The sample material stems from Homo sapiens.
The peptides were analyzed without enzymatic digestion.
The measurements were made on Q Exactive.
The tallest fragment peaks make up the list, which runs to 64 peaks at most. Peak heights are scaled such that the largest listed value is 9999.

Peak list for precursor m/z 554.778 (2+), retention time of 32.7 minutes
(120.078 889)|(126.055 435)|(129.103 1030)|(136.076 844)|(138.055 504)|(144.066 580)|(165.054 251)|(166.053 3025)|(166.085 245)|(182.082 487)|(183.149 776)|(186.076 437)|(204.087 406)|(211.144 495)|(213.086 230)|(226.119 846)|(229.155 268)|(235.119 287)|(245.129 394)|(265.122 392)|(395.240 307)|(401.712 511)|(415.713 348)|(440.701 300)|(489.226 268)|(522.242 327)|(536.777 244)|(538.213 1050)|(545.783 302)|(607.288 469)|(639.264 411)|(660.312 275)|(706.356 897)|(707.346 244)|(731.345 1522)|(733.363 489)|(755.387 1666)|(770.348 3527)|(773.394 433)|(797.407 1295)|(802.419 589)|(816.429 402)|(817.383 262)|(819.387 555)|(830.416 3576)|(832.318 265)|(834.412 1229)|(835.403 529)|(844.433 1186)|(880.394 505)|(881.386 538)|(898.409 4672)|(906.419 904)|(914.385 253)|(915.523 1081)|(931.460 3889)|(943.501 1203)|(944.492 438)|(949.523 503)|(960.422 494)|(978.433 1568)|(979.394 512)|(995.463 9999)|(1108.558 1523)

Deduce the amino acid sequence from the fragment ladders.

The precursor has m/z 554.778 and charge 2+, which gives a neutral mass of 1107.541 Da.

y series (read from the C-terminus; start 19.018, water plus a proton):
y1 166.053: +147.035 = M(+15.99)
y2 265.122: +99.069 = V
y? 607.288: +342.166 = a gap that may be R + W (this step gives no order)
y? 770.348: +163.060 = Y
y? 898.409: +128.061 = Q
y? 995.463: +97.054 = P
Between the last y ion and the whole peptide (MH+): 113.09 = L/I

b fragments, read from the N-terminus, starting with one proton (1.007):
b2 211.144: +210.137 = a gap that may be L/I + P (this step gives no order)
b? 773.394: +562.250 = a gap that this step does not resolve
b? 844.433: +71.039 = A
b? 943.501: +99.068 = V
Spacing between the final b ion and MH+ minus water: 147.04 = M(+15.99)

Between the cleavages of b 773.394 and y 607.288, by the precursor mass: 271.13 = a gap that may be D + R (this step gives no order)

These steps get as far as LPQY[271.13]AVM[+15.9949], leaving the gaps open. L is written for L/I.

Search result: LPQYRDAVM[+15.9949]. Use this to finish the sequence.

The gap of 271.13 is RD, calculated 271.128.
Total: 1107.538 Da calculated, 1107.541 Da from the precursor.

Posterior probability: 99%
Marked peaks: 136.076 -> Y immonium; 166.053 -> y1; 183.149 -> a2; 211.144 -> b2; 226.119 -> int PQ; 265.122 -> y2; 440.701 -> y7-H2O^2+; 489.226 -> y8-H2O^2+; 607.288 -> y5; 660.312 -> int PQYRD; 706.356 -> y6-CH4SO; 731.345 -> int PQYRDA; 755.387 -> b6-H2O; 770.348 -> y6; 773.394 -> b6; 834.412 -> y7-CH4SO; 844.433 -> b7; 880.394 -> y7-H2O; 881.386 -> y7-NH3; 898.409 -> y7; 931.460 -> y8-CH4SO; 943.501 -> b8; 978.433 -> y8-NH3; 995.463 -> y8